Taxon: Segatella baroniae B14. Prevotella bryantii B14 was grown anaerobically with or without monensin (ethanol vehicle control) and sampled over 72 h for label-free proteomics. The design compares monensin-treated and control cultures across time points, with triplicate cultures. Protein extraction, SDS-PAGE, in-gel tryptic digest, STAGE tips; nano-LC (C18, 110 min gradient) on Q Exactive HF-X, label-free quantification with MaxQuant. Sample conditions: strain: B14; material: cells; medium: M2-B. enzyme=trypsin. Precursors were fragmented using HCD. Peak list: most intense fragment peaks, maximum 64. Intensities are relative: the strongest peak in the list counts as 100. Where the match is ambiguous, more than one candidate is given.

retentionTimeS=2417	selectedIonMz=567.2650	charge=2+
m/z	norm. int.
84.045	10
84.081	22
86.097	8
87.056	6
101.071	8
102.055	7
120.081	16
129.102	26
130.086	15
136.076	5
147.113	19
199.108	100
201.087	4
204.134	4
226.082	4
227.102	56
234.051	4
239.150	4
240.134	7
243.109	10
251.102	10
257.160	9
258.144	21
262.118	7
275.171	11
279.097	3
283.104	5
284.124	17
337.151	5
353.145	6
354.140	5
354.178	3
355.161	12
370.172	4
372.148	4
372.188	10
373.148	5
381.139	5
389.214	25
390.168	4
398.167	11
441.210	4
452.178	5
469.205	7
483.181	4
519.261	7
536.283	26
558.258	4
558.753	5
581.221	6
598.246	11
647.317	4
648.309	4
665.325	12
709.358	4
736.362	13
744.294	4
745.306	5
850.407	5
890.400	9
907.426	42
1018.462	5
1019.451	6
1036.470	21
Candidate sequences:
- PEGNAEFNQK [99%]
Elemental formula: C48H72N14O18 | Mass error: +0.5 ppm | Backbone bonds with an ion: 9 of 9 | Protein: Putative immunoreactive 43 kDa antigen PG32 (PBR_2501, D8DZE1) | Precursor neutral mass: 1132.515 Da
Matched peaks: imm(E-18) 84.045; imm(K-17) 84.081; imm(N) 87.056; imm(Q) 101.071; imm(E) 102.055; imm(F) 120.081; y1-18 129.102; y1-17 130.086; y1 147.113; a2 199.108; internal AE 201.087; b2 227.102; internal NQ 243.109; y2-18 257.160; y2-17 258.144; internal FN 262.118; y2 275.171; b3 284.124; a4 370.172; internal EGNA 372.148; y3-17 372.188; b4-17 381.139; y3 389.214; b4 398.167; a5 441.210; b5-17 452.178; b5 469.205; y4-17 519.261; y4 536.283; prec-18^2+ 558.258; prec-17^2+ 558.753; b6-17 581.221; b6 598.246; y5-18 647.317; y5 665.325; y6 736.362; y7 850.407; y8-17 890.400; y8 907.426; y9-18 1018.462; y9-17 1019.451; y9 1036.470